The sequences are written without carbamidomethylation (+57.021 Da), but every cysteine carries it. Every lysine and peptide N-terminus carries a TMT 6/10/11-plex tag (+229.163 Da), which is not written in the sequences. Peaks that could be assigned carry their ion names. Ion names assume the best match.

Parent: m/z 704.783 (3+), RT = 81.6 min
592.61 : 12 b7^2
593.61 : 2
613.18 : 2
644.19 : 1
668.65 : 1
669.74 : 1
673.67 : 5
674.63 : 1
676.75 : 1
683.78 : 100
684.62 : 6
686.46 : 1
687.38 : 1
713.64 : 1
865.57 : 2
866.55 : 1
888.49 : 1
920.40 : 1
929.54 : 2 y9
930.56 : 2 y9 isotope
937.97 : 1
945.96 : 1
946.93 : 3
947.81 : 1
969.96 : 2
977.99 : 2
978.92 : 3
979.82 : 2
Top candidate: ALSVLIKPAGM[+15.9949]GLLVR
Certainty: 90%
Other contenders: none
Modifications: oxidation on M11
Chemical formula: C91[13C]8H176N22[15N]2O23S
Intensity explained: 10%
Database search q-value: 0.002
Neutral mass: 2111.327 Da

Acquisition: Species sampled: Synechococcus elongatus PCC 7942 = FACHB-805. Experimental condition: strain: PCC 7942; time: dusk; extract: soluble supernatant fraction. Digestion enzyme: trypsin. Peptides were fragmented with CID and the spectra were recorded on Orbitrap Fusion Lumos. Low-resolution MS/MS; allow 0.5 m/z on fragment masses.